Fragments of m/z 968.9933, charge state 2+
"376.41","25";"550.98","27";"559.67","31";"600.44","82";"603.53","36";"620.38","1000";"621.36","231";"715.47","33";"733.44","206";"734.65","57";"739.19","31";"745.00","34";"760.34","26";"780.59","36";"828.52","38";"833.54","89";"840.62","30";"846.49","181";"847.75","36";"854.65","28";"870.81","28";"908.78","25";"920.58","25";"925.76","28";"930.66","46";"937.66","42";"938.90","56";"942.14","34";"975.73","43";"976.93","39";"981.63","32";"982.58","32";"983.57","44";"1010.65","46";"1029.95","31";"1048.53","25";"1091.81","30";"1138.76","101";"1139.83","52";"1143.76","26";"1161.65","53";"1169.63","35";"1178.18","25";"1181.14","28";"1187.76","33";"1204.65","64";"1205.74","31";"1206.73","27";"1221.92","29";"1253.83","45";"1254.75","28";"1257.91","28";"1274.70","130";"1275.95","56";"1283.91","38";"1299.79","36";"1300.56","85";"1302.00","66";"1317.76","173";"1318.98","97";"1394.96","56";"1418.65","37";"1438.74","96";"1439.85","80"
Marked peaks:
  620.38 y_6
  733.44 y_7 +L
  846.49 y_8 +L
  975.73 y_9 +E
  1138.76 y_10 +Y
  1438.74 y_13 +GQD
  1204.65 b_10
  1317.76 b_11 +L
  715.47 y_7-H2O
  828.52 y_8-H2O
  1299.79 b_11-H2O
  1300.56 b_11-NH3
  621.36 y_6 isotope
  1139.83 y_10 isotope
  1205.74 b_10 isotope
  1439.85 y_13 isotope
Rank 1: LDVK(carb)GQDYELLPFGSGR
Chance of being right: 70%
Not ruled out: (carb)-LDVKGQDYELLPFGSGR (prob. 20%)
The peaks do not settle the modification site.
Neutral mass: 1935.972 Da

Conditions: The study covers Triticum aestivum and [Pennisetum] glaucum subsp. monodii. SDS/phenol protein extraction, SDS-PAGE pre-fractionation, in-gel trypsin digestion; 1 µg peptides on EASY-Spray C18 50 cm column, 90 min gradient, nESI-MS/MS on LTQ Orbitrap Elite, top-20 CID data-dependent acquisition; NSAF label-free quantification. Conditions of this sample: extract: total protein, SDS-PAGE pre-fractionated, in-gel tryptic digest. Protein cleavage by trypsin. Mass spectrometer LTQ Orbitrap Elite, fragmentation CID. Fragment masses are of low resolution, good to about 0.5 m/z.